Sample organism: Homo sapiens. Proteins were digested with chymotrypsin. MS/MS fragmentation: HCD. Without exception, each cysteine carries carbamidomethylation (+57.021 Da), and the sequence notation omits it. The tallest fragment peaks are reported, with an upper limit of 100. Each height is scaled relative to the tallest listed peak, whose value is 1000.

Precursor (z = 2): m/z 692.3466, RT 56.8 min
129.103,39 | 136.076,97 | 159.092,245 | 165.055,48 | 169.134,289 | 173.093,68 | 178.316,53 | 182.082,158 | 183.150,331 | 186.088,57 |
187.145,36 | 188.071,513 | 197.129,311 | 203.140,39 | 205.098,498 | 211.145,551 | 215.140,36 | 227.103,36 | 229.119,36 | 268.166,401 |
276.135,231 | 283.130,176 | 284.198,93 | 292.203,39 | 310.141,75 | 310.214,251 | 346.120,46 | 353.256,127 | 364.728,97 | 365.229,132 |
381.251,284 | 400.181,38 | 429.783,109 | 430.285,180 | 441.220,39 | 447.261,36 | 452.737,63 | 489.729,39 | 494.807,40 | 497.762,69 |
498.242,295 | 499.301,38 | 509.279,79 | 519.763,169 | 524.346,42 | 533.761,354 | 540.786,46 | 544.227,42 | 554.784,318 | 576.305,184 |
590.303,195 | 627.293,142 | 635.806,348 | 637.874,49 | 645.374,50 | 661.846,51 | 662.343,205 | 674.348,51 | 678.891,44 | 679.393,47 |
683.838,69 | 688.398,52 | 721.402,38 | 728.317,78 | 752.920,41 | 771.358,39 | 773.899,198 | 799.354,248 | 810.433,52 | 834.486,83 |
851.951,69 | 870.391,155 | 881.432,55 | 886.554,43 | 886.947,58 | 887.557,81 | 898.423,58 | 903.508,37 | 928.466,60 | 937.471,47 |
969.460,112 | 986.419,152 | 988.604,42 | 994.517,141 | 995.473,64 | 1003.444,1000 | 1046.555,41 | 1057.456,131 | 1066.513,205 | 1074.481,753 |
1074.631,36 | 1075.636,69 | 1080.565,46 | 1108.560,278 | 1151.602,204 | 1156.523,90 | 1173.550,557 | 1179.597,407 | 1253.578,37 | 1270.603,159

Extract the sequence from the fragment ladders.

The precursor ion (m/z 692.3466, charge 2+) has a neutral mass of 1382.679 Da.

y ions in order from the C-terminus, measured from water plus a proton (19.018):
y1 205.098: +186.080 = W
y2 276.135: +71.037 = A
y? 1003.444: +727.309 = a gap, left open
y? 1074.481: +71.037 = A
y? 1173.550: +99.069 = V
y? 1270.603: +97.053 = P
Interval from the last y ion to the full peptide (MH+): 113.08 = L/I

Take a proton (1.007) as the start and read the b series from the N-terminus:
b2 211.145: +210.138 = possibly L/I + P
b3 310.214: +99.069 = V
b4 381.251: +71.037 = A
b? 834.486: +453.235 = a gap, left open
b? 994.517: +160.031 = C(+57.02)
b? 1108.560: +114.043 = N
b? 1179.597: +71.037 = A
Subtract the last b ion from the whole peptide (MH+, less water): 186.08 = W

Reading, N- to C-terminus: LPVA{453.235}CNAW (unresolved stretches are given as masses). L is written for L/I.

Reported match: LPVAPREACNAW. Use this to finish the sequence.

The gap of 453.235 is PREA, calculated 453.234.
Calculated mass 1382.677 Da; observed 1382.679 Da.

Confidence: secure, 99%
Interpreted peaks:
y(8) 1003.444
y(9) 1074.481
y(10) 1173.550
b(2) 211.145
y(1) 205.098
b(11) 1179.597
PVA internal 268.166
y(11)^2 635.806
a(2) 183.150
b(10)^2 554.784
PV internal 197.129
PV-28 internal 169.134
b(4) 381.251
b(10) 1108.560
b(3) 310.214
Imm-W 159.092
y(2) 276.135
a(11) 1151.602
b(11)^2 590.303
y(11) 1270.603
y(8)-17 986.419
y(11)-17^2 627.293
b(9) 994.517
y(9)-17 1057.456
a(4) 353.256
y(10)-17 1156.523
b(8) 834.486
PREACN internal 728.317
prec-17^2 683.838
b(9)^2 497.762
NA internal 186.088
a(10) 1080.565
ACN internal 346.120
b(3)-18 292.203
y(11)-17 1253.578